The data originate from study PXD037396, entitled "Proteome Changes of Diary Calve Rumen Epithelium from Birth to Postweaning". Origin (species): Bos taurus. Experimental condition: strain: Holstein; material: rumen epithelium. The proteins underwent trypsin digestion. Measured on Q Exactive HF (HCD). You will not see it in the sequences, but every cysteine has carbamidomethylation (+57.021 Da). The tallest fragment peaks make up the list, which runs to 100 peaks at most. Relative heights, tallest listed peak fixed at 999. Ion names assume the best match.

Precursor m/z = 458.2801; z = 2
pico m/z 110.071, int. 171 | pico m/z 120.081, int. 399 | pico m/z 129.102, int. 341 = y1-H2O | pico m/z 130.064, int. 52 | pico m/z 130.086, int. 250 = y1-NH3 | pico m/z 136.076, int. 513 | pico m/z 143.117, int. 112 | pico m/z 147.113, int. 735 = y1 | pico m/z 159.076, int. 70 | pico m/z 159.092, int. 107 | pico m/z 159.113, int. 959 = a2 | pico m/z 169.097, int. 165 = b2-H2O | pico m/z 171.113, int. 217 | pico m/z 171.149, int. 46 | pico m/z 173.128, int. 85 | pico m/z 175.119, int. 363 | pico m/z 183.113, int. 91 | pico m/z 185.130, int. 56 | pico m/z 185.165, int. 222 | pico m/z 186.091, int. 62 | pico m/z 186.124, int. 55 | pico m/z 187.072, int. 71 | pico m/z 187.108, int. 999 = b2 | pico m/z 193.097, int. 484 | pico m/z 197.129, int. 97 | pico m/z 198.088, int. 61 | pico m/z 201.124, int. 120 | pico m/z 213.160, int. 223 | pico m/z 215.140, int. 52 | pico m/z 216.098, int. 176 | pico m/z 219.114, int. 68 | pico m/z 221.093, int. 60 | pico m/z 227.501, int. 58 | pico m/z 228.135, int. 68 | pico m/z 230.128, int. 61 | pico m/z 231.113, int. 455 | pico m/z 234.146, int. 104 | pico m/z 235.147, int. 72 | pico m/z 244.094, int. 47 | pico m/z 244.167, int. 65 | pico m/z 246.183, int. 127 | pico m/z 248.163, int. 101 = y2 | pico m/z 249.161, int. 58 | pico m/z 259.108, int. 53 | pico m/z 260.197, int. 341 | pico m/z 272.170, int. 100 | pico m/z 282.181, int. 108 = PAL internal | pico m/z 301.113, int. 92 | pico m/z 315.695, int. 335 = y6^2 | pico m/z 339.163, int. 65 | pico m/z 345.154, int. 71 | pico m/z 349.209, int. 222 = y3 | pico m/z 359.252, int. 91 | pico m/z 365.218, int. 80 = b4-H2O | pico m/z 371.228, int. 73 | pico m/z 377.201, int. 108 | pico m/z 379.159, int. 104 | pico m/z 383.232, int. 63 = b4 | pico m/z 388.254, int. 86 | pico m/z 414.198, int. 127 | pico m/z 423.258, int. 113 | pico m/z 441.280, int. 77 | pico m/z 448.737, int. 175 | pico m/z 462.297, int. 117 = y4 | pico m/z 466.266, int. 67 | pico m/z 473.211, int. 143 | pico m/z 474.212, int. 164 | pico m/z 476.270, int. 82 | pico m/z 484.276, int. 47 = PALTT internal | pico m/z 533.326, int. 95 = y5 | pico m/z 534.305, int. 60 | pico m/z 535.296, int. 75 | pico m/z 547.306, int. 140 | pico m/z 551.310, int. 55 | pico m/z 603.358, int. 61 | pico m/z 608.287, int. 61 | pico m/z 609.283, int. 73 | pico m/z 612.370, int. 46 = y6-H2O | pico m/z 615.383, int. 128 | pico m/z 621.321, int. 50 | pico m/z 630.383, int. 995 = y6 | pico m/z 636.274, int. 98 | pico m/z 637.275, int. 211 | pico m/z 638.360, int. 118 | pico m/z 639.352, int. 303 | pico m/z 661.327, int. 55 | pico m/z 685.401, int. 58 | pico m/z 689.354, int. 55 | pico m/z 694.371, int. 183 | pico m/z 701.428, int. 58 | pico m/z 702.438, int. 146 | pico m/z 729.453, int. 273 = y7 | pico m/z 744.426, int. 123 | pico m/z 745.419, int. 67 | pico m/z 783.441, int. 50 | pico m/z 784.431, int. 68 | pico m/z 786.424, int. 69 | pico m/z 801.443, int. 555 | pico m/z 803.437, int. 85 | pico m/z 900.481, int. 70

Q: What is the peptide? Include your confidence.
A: SVVPALTTK (firm)

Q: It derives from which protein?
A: ATP-dependent (S)-NAD(P)H-hydrate dehydratase (NAXD, E1BNQ4), residues 41 to 49.

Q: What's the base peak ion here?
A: The signal at m/z 187.108 corresponds to b2, namely the first 2 residues (SV), charge 1+.